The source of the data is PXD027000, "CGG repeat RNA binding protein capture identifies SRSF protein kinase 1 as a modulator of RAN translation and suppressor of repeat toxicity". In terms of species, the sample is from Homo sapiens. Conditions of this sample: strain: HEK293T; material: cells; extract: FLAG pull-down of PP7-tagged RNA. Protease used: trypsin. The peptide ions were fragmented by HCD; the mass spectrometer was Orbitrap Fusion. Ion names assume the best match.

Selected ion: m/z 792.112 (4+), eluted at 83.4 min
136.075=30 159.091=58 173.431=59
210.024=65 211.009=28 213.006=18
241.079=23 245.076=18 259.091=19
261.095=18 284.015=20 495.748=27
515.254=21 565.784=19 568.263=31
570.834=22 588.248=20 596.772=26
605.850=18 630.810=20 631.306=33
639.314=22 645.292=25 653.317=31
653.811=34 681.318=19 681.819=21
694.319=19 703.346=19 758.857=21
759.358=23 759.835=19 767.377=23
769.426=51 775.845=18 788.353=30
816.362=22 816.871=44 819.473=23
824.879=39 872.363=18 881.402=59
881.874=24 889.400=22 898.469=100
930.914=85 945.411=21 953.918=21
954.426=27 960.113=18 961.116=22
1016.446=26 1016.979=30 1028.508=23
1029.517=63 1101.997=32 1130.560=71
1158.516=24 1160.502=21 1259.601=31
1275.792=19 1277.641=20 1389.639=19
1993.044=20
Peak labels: 769.426 -> y6; 898.469 -> y7; 1029.517 -> y8; 515.254 -> y8^2; 1130.560 -> y9; 565.784 -> y9^2; 1259.601 -> y10; 759.358 -> y12^2; 816.871 -> y13^2; 930.914 -> y15^2; 1101.997 -> y19^2; 960.113 -> y24^3; 568.263 -> b9^2; 596.772 -> b10^2; 653.317 -> b11^2; 767.377 -> b13^2; 824.879 -> b14^2; 889.400 -> b15^2; 953.918 -> b16^2; 872.363 -> y14-18^2; 588.248 -> b10-17^2; 694.319 -> b12-17^2; 758.857 -> b13-17^2; 816.362 -> b14-17^2; 945.411 -> b16-17^2; 245.076 -> internal ED; 259.091 -> internal EE; 136.075 -> immonium Y; 159.091 -> immonium W; 954.426 -> b16^2 13C
ID: WTHDK[+4.0251]YQGDGIVEDEEETMENNEEK[+4.0251]K[+4.0251]
Conf.: high, 99%
Share of listed intensity explained: 53%; Bonds covered: 13 of 25; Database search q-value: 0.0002; Protein's organism: Homo sapiens